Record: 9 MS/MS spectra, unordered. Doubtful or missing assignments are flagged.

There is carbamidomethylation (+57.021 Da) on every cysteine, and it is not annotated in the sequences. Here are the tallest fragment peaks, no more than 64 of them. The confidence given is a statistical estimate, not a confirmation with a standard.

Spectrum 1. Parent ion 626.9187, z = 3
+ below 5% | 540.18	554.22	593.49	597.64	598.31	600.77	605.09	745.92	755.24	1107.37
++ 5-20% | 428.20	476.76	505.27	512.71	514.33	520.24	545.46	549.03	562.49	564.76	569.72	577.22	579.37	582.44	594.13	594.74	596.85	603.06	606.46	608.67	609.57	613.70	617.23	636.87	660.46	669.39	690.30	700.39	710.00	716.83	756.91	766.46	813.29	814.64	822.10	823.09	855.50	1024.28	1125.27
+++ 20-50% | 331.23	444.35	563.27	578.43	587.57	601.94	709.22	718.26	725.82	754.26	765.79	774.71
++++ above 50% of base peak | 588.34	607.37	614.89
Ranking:
1. SEHADS[Phospho]DSDTFYIPSK [0.40]
2. SEHADSDS[Phospho]DTFYIPSK [0.35]
3. S[Phospho]EHADSDSDTFYIPSK [0.25]
Peak assignments under the best match:
- 331.23: y3
- 444.35: y4
- 607.37: y5
- 855.50: y7
- 540.18: b5
- 1024.28: b9
- 512.71: b9^2+
- 1125.27: b10
- 563.27: b10^2+
- 636.87: b11^2+
- 718.26: b12^2+
- 520.24: y9-H2O^2+
- 1107.37: b10-H2O
- 514.33: b10-H3PO4^2+
- 669.39: b12-H3PO4^2+
- 709.22: b12-H2O^2+
- 725.82: b13-H3PO4^2+
- 765.79: b13-H2O^2+
- 754.26: y6 or y13-H2O^2+
- 774.71: b13^2+ or b14-H3PO4^2+

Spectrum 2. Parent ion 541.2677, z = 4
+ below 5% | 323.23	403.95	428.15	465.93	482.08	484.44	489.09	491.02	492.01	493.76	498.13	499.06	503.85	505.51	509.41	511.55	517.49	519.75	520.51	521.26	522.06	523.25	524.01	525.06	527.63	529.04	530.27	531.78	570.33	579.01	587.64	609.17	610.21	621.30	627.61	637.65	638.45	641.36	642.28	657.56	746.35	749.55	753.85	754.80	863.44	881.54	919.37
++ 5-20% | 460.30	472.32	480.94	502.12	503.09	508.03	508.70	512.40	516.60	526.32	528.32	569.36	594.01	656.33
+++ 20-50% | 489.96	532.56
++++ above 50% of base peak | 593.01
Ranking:
1. RTT[Phospho]PNRLPPAPPQSGSSYR [0.80]
2. RT[Phospho]TPNRLPPAPPQSGSSYR [0.15]
Peak assignments under the best match:
- 512.40: y4
- 569.36: y5
- 656.33: y6
- 881.54: y8
- 489.96: y9^2+
- 593.01: b10^2+
- 503.09: b13^3+
- 638.45: y6-H2O
- 863.44: y8-H2O
- 480.94: y9-H2O^2+
- 570.33: y5 M+1

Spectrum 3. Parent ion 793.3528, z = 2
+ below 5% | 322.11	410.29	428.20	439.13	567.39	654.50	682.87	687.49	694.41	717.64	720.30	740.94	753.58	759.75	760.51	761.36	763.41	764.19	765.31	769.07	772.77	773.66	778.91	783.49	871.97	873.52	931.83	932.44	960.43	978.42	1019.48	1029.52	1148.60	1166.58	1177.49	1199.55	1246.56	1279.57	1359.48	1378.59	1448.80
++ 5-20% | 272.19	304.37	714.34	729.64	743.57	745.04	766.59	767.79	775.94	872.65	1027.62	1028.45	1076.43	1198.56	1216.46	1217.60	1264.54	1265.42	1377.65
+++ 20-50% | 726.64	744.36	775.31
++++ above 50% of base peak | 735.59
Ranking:
1. HALSTGSFASTSS[Phospho]PR [0.90]
Modifications: phosphorylation on S13 | Error: -1.5 ppm | Cleavages seen: 10 of 14 | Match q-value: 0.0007
Peak assignments:
- 272.19: y2
- 439.13: y3
- 714.34: y6
- 932.44: y8
- 1019.48: y9
- 1076.43: y10
- 1177.49: y11
- 1264.54: y12
- 1377.65: y13
- 1448.80: y14
- 322.11: b3
- 567.39: b6
- 428.20: y4-H3PO4
- 687.49: y7-H3PO4
- 978.42: y10-H3PO4
- 1166.58: y12-H3PO4
- 1246.56: y12-H2O
- 1279.57: y13-H3PO4
- 783.49: b8-H2O
- 1216.46: b13-H3PO4
- 744.36: p-H3PO4^2+
- 1217.60: b13-H3PO4 M+1
- 1265.42: y12 M+1
- 1378.59: y13 M+1

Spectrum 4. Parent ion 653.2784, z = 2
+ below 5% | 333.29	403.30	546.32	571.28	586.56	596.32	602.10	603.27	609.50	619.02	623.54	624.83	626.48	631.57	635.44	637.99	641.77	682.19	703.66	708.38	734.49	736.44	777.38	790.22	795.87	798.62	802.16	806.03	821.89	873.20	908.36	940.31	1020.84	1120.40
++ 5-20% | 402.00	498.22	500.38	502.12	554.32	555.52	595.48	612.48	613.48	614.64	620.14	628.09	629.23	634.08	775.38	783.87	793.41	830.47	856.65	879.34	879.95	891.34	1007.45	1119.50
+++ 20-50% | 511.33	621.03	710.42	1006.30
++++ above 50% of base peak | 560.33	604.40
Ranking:
1. SVLDT[Phospho]PLS[Phospho]SAR [0.65]
2. SVLDT[Phospho]PLSS[Phospho]AR [0.35]
Peak assignments under the best match:
- 333.29: y3
- 500.38: y4
- 710.42: y6
- 891.34: y7
- 1006.30: y8
- 1119.50: y9
- 560.33: y9^2+
- 612.48: y6-H3PO4
- 793.41: y7-H3PO4
- 908.36: y8-H3PO4
- 511.33: y9-H3PO4^2+
- 498.22: b5-H3PO4
- 595.48: b6-H3PO4
- 708.38: b7-H3PO4
- 604.40: p-H3PO4^2+
- 1007.45: y8 M+1
- 1120.40: y9 M+1

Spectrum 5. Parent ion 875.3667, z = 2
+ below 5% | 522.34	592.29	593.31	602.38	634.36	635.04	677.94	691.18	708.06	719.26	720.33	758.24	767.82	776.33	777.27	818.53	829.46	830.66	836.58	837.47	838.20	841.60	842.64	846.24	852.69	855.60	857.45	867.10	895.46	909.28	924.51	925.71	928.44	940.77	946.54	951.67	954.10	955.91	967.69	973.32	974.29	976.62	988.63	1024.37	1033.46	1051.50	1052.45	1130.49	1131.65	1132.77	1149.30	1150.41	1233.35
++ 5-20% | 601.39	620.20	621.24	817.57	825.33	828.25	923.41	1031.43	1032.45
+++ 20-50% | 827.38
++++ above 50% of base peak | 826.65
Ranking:
1. [Gln->pyro-Glu]-QGS[Phospho]FHVGFPEPEAER [0.99]
Modifications: cyclisation to pyroglutamate on the N-terminus and phosphorylation on S3 | Error: -0.4 ppm | Cleavages seen: 5 of 14 | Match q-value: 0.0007
Peak assignments:
- 601.39: y5
- 827.38: y7
- 1031.43: y9
- 1130.49: y10
- 708.06: y12^2+
- 620.20: b5
- 719.26: b6
- 923.41: b8
- 1149.30: b10
- 522.34: b5-H3PO4
- 621.24: b6-H3PO4
- 825.33: b8-H3PO4
- 1051.50: b10-H3PO4
- 691.18: a6
- 826.65: p-H3PO4^2+
- 602.38: y5 M+1
- 720.33: b6 M+1
- 828.25: y7 M+1
- 924.51: b8 M+1
- 1032.45: y9 M+1
- 1052.45: b10-H3PO4 M+1
- 1131.65: y10 M+1
- 1150.41: b10 M+1

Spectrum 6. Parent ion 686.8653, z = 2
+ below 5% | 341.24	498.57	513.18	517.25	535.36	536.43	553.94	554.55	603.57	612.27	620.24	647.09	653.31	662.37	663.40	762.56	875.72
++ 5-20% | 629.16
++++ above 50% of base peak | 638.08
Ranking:
1. S[Phospho]VSGSLVKPPPPK [0.95]
Modifications: phosphorylation on S1 | Error: -0.2 ppm | Cleavages seen: 5 of 12
Peak assignments:
- 341.24: y3
- 535.36: y5
- 663.40: y6
- 553.94: y11^2+
- 603.57: y12^2+
- 612.27: b7-H3PO4
- 638.08: p-H3PO4^2+
- 536.43: y5 M+1

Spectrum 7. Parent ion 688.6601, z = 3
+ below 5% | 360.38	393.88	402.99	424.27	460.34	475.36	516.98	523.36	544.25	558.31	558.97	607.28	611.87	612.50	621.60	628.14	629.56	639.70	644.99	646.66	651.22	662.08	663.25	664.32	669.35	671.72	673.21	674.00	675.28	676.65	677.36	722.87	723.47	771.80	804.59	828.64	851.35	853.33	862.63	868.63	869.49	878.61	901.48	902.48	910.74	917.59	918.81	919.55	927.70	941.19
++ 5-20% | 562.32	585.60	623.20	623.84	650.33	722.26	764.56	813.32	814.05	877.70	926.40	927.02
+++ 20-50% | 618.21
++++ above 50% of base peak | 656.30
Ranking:
1. LVKT[Phospho]VTET[Phospho]IDEISDGRK [0.95]
Modifications: phosphorylation on T4 and phosphorylation on T8 | Error: -0.2 ppm | Cleavages seen: 5 of 16 | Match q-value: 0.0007
Peak assignments:
- 360.38: y3
- 562.32: y5
- 919.55: y8
- 862.63: y14^2+
- 926.40: y15^2+
- 618.21: y15^3+
- 623.20: y11-H3PO4^2+
- 877.70: y15-H3PO4^2+
- 585.60: y15-H3PO4^3+
- 523.36: b5-H3PO4
- 656.30: p-H3PO4^3+

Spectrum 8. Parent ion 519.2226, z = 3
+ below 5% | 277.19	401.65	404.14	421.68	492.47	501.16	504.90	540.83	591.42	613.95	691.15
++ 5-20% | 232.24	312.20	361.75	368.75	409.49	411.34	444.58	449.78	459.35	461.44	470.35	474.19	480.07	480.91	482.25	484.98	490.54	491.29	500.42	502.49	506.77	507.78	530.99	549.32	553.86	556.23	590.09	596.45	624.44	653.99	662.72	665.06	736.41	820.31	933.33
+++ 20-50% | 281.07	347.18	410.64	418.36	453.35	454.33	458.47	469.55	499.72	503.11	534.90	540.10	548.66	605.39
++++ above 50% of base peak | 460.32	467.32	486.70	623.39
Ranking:
1. S[Phospho]QSHGNELYLDGR [0.55]
2. SQS[Phospho]HGNELYLDGR [0.45]
Peak assignments under the best match:
- 232.24: y2
- 347.18: y3
- 460.32: y4
- 623.39: y5
- 312.20: y5^2+
- 736.41: y6
- 368.75: y6^2+
- 490.54: y8^2+
- 820.31: b7
- 410.64: b7^2+
- 933.33: b8
- 467.32: b8^2+
- 548.66: b9^2+
- 662.72: b11^2+
- 503.11: b4-NH3
- 361.75: b7-H3PO4^2+
- 418.36: b8-H3PO4^2+
- 458.47: b8-H2O^2+
- 499.72: b9-H3PO4^2+
- 556.23: b10-H3PO4^2+
- 613.95: b11-H3PO4^2+
- 605.39: b10^2+ or y5-H2O
- 486.70: p-H3PO4^3+
- 461.44: y4 M+1
- 624.44: y5 M+1

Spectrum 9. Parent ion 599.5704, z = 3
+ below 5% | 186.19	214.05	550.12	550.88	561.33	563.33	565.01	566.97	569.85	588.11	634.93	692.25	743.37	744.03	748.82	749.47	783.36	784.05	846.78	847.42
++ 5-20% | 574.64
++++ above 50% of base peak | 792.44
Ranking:
1. NVSLDSHDENS[Phospho]DQEK [0.55]
2. NVSLDS[Phospho]HDENSDQEK [0.35]
Peak assignments under the best match:
- 634.93: y10^2+
- 748.82: y12^2+
- 792.44: y13^2+
- 214.05: b2
- 743.37: y13-H3PO4^2+

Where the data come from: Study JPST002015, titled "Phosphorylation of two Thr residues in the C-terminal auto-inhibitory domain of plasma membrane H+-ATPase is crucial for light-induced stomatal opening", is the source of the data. Sampled organism(s): Arabidopsis thaliana. Digestion of the proteins employed trypsin. MS instrument: LTQ Orbitrap. Expect fragment mass errors of up to 0.5 m/z.